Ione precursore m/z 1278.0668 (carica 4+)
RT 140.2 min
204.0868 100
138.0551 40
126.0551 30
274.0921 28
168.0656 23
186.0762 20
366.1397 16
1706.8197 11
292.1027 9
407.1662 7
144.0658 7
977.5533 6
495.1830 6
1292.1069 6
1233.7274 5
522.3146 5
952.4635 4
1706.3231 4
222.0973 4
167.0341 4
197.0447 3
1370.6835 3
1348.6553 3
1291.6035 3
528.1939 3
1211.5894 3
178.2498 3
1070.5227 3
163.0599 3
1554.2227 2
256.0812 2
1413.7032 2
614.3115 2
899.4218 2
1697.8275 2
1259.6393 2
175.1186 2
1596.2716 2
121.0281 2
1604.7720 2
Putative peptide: INGTQIC[+57.0215]PNDLVAFHDFSSDLENVPHLR, glycosylated (about 1899 Da of glycan, composition uncertain), taking the precursor as the M+2 isotope peak - probable
Assigned peaks:
204.0868 100 [HexNAc]
138.0551 40 [HexNAc fragment]
126.0551 30 [unassigned]
274.0921 28 [unassigned]
168.0656 23 [HexNAc-2H2O]
186.0762 20 [HexNAc-H2O]
366.1397 16 [HexHexNAc]
1706.8197 11 [Y1 2+ iso1]
292.1027 9 [unassigned]
407.1662 7 [unassigned]
144.0658 7 [HexNAc fragment]
977.5533 6 [y8]
495.1830 6 [unassigned]
1292.1069 6 [y22 2+ iso1]
1233.7274 5 [unassigned]
522.3146 5 [y4]
952.4635 4 [unassigned]
1706.3231 4 [Y1 2+]
222.0973 4 [unassigned]
167.0341 4 [unassigned]
197.0447 3 [unassigned]
1370.6835 3 [unassigned]
1348.6553 3 [unassigned]
1291.6035 3 [y22 2+]
528.1939 3 [Hex2HexNAc]
1211.5894 3 [y21 2+]
178.2498 3 [unassigned]
1070.5227 3 [unassigned]
163.0599 3 [unassigned]
1554.2227 2 [unassigned]
256.0812 2 [unassigned]
1413.7032 2 [y12]
614.3115 2 [unassigned]
899.4218 2 [unassigned]
1697.8275 2 [unassigned]
1259.6393 2 [unassigned]
175.1186 2 [y1]
1596.2716 2 [unassigned]
121.0281 2 [unassigned]
1604.7720 2 [Y0 2+]

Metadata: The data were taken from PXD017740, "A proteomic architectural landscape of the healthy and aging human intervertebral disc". The sample was sourced from Homo sapiens. Conditions of this sample: material: intervertebral disc; extract: 4M guanidine hydrochloride extract, tryptic peptides; fraction: high pH reversed-phase fraction 2. Protease: trypsin. For these measurements the instrument was Orbitrap Fusion Lumos and fragmentation was done by HCD.